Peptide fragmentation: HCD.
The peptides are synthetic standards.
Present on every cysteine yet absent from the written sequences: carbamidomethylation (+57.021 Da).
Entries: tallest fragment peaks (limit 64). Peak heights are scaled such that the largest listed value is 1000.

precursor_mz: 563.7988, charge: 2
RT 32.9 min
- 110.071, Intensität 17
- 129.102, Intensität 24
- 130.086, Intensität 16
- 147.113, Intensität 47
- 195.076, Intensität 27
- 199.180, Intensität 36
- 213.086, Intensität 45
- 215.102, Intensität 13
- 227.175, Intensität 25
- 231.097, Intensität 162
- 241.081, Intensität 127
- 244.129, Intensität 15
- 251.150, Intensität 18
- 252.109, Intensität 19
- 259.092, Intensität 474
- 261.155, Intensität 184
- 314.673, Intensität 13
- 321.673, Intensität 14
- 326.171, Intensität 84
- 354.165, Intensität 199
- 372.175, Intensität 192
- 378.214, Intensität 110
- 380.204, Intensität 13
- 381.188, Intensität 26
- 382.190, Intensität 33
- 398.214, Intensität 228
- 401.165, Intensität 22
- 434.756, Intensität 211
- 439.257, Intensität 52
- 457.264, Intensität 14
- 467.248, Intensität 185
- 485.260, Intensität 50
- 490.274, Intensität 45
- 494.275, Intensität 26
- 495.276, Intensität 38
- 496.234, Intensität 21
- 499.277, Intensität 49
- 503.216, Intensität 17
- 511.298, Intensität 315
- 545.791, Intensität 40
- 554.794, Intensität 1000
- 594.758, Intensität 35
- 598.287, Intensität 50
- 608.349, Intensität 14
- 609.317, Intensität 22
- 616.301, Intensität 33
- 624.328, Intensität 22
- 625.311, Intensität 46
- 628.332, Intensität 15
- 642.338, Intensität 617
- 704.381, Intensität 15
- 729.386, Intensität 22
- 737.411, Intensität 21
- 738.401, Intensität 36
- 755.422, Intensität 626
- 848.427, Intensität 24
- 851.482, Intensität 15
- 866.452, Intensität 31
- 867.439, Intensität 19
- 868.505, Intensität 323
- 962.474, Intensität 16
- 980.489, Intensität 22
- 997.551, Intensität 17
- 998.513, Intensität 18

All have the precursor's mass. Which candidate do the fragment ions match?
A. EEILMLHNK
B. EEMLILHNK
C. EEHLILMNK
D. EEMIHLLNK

Chosen: A (EEILMLHNK). b and y ions that find a matching peak: 18 for A, 14 for B, 9 for C and 10 for D.

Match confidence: near certain
Assignments: imm. H = 110.071; y1-H2O = 129.102; y1-NH3 = 130.086; y1 = 147.113; int IL-CO = 199.180; int IL = 227.175; a2 = 231.097; b2-H2O = 241.081; y2-NH3 = 244.129; int LH = 251.150; int HN = 252.109; b2 = 259.092; y2 = 261.155; y5 2+ = 321.673; b3-H2O = 354.165; b3 = 372.175; y6 2+ = 378.214; y3-H2O = 380.204; y3-NH3 = 381.188; int MLH = 382.190; y3 = 398.214; y7 2+ = 434.756; a4 = 457.264; b4-H2O = 467.248; b4 = 485.260; y8-H2O 2+ = 490.274; y4-NH3 = 494.275; int LMLH = 495.276; int MLHN = 496.234; y8 2+ = 499.277; y4 = 511.298; parent-H2O 2+ = 554.794; b5-H2O = 598.287; b5 = 616.301; y5-NH3 = 625.311; y5 = 642.338; b6 = 729.386; y6-NH3 = 738.401; y6 = 755.422; b7-H2O = 848.427; y7-NH3 = 851.482; y7 = 868.505; b8-H2O = 962.474; b8 = 980.489; y8 = 997.551